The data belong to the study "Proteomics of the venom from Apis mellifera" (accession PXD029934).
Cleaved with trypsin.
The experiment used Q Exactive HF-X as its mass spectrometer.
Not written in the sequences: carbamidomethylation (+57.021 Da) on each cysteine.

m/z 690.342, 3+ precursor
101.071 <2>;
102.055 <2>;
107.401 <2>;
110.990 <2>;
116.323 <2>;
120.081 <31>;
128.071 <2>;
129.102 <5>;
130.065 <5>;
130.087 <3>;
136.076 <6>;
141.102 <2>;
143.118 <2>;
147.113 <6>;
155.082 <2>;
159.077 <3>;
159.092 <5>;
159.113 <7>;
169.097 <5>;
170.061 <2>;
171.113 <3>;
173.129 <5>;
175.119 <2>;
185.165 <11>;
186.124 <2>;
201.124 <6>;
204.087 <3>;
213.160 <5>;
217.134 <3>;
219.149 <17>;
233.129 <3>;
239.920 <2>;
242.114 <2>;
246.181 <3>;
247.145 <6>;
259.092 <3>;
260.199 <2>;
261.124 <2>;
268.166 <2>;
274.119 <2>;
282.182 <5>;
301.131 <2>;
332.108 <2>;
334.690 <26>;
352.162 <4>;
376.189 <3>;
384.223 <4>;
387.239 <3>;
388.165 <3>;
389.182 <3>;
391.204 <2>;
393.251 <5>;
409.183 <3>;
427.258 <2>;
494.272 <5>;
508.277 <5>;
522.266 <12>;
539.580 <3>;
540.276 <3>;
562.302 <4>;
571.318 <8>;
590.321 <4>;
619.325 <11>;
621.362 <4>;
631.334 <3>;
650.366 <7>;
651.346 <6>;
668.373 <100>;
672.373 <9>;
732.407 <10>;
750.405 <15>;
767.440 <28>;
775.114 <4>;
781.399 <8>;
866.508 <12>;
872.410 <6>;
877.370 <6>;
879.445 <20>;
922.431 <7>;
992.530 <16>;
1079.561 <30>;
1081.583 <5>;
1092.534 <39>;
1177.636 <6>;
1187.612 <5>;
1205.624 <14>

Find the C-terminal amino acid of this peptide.
That is lysine (K).

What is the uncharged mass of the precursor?
The expression (m/z − 1.00728) × 3 evaluates to 2068.004 Da.

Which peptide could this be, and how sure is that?
FVDESANNLSIEELDFVK [almost certain]

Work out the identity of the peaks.
  120.081 Imm-F
  1079.561 y9
  879.445 y7
  219.149 a2
  992.530 y8
  750.405 y6
  877.370 b8
  147.113 y1
  247.145 b2
  508.277 y4
  393.251 y3
  129.102 y1-H2O
  621.362 y5
  246.181 y2
  130.087 y1-NH3
  376.189 internal-LDF
  332.108 internal-DES
  102.055 Imm-E

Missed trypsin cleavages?
None.